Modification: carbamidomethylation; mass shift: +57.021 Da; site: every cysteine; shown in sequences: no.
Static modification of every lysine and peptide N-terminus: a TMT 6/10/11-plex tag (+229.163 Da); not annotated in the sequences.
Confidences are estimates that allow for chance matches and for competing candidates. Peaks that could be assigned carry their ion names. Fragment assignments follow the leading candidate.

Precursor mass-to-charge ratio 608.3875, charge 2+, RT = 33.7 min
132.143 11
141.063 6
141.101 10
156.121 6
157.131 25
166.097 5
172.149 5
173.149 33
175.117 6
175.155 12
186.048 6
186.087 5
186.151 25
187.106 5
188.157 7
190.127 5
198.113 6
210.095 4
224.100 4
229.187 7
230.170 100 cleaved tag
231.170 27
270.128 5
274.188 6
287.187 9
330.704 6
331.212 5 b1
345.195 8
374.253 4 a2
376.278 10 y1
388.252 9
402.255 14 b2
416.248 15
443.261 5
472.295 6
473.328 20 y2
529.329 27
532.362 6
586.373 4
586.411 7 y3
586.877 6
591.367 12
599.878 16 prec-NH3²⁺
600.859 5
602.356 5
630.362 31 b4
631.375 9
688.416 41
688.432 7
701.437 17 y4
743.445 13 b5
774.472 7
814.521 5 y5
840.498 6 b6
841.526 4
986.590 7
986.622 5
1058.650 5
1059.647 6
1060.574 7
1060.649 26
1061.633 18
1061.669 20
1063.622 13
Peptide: TALDLPK - 98%
Error: -2.9 ppm; Share of listed intensity explained: 32%; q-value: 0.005; Neutral mass: 1214.760 Da; Order not shown by the fragments: none

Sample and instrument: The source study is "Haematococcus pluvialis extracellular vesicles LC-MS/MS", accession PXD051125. Recorded for this sample: organism: Haematococcus pluvialis; material: extracellular vesicles from culture medium; treatment: high light (350 µmol/m2/s) and sodium acetate (45 mM) stress; extract: exosome protein extraction kit, tryptic peptides; method: TMT labelling, HPLC fractionation, LC-MS/MS. Peptides were produced with trypsin as the protease.